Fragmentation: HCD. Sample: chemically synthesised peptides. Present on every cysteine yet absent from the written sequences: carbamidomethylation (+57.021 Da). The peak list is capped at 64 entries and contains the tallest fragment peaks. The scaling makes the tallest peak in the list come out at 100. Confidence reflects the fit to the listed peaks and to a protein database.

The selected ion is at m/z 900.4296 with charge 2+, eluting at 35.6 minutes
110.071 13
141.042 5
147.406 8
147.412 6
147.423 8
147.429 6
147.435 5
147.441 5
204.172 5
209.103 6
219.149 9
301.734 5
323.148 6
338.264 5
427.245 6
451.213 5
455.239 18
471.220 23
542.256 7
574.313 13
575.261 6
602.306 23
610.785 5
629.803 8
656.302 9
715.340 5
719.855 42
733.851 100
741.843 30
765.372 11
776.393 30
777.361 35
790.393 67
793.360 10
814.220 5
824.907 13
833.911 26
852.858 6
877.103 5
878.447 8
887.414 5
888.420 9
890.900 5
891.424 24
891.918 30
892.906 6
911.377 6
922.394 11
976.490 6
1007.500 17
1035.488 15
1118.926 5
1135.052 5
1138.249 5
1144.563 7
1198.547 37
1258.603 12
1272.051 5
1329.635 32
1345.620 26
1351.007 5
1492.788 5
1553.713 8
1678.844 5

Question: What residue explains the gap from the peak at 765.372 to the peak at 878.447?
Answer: The spacing of 113.075 matches leucine or isoleucine (L/I), whose residue mass is 113.084.

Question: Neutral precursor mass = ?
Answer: Evaluating 2 × (m/z − 1.00728) gives 1798.845 Da.

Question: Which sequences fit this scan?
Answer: FVAHFYLEHNAHLSD [very strong, 99%]

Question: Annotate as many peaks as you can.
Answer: H immonium = 110.071 | internal AH = 209.103 | a2 = 219.149 | internal HNA = 323.148 | a4 = 427.245 | b4 = 455.239 | y4 = 471.220 | y5 = 542.256 | a5 = 574.313 | b5 = 602.306 | b10^2 = 629.803 | y6 = 656.302 | b12^2 = 733.851 | y12^2 = 741.843 | b6 = 765.372 | y13^2 = 777.361 | b13^2 = 790.393 | y7 = 793.360 | b14-H2O^2 = 824.907 | b14^2 = 833.911 | b7 = 878.447 | prec-H2O^2 = 891.424 | prec-NH3^2 = 891.918 | y8 = 922.394 | b8 = 1007.500 | y9 = 1035.488 | b9 = 1144.563 | y10 = 1198.547 | b10 = 1258.603 | b11 = 1329.635 | y11 = 1345.620 | y13 = 1553.713

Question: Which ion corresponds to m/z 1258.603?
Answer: The signal at m/z 1258.603 corresponds to b10, namely the first 10 residues (FVAHFYLEHN), charge 1+.